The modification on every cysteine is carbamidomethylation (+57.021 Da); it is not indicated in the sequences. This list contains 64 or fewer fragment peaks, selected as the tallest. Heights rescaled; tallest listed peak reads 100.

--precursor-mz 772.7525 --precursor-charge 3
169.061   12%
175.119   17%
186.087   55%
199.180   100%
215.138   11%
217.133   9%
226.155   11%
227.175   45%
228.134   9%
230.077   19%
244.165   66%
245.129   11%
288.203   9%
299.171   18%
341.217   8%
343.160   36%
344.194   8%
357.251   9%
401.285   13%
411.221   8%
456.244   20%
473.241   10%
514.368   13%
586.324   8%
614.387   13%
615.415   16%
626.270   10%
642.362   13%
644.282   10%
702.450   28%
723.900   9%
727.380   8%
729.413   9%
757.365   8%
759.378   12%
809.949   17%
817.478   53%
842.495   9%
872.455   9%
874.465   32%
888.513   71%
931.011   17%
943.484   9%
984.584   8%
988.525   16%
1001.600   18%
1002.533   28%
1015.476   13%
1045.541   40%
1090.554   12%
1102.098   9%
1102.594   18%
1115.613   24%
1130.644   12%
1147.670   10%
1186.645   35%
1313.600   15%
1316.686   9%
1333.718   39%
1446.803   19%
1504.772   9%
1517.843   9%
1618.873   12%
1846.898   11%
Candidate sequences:
#1 ILNDIETALFALCLDKELPK: almost certain
Precursor error: -3.9 ppm
Explained intensity: 55%
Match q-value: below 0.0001
Order not fixed by the main ion series: K16-E17, P19-K20
Marked peaks: 199.18: a2, 226.16: y2-H2O, 227.18: b2, 228.13: int LN, 230.08: int ND, 244.17: y2, 341.22: b3, 343.16: int LND, 357.25: y3, 456.24: b4, 614.39: y5, 723.90: y12++, 729.41: y6, 809.95: y14++, 842.50: y7, 874.47: y15++, 931.01: y16++, 988.53: y17++, 1002.53: y8, 1045.54: y18++, 1102.10: y19++, 1102.59: y19++ 13C, 1115.61: y9, 1186.65: y10, 1316.69: y11-NH3, 1333.72: y11, 1446.80: y12, 1517.84: y13, 1618.87: y14
Further peaks fit a co-eluting peptide: GQLPFVELNGEEIADSTIILR (3+, m/z 772.08): 175.12: y1, 186.09: b2, 288.20: y2, 299.17: b3, 401.29: y3, 514.37: y4, 615.42: y5, 642.36: b6, 702.45: y6, 817.48: y7, 888.51: y8, 1001.60: y9, 1130.64: y10

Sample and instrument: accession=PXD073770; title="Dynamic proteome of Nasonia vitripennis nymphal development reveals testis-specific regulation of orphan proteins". Biological source: Nasonia vitripennis. Cleavage enzyme: trypsin. The instrument in this experiment was Q Exactive HF.